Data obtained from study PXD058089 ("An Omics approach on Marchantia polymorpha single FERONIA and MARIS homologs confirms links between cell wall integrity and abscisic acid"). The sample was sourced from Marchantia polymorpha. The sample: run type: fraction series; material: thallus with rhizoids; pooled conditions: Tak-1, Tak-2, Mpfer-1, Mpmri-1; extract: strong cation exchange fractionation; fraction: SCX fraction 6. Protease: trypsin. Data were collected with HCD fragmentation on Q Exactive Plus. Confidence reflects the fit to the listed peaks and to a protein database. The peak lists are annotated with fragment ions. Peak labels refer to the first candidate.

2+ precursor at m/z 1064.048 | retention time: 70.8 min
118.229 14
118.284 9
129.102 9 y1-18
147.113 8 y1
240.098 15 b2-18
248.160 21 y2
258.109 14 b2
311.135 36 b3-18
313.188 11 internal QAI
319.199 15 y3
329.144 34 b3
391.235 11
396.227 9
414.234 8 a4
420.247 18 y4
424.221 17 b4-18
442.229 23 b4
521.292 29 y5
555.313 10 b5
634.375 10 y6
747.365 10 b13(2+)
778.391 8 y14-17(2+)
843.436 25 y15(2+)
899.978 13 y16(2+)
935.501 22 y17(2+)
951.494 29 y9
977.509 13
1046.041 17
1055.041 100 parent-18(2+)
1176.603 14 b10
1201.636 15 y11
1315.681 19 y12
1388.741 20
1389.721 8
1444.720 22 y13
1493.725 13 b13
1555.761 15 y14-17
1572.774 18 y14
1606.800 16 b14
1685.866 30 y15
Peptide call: EQAILQENHLSTEITTATK (0.99)
Elemental formula: C90H151N25O34
Monoisotopic mass: 2126.0855 Da
Backbone bonds with an ion: 14 of 18
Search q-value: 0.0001
Source protein: Uncharacterized protein (MARPO_0042s0082, A0A2R6X1T4)
Position in protein: 259-277
Measured neutral mass: 2126.081 Da
Residues the ladder does not order: E1-Q2, H9-L10, S11-E13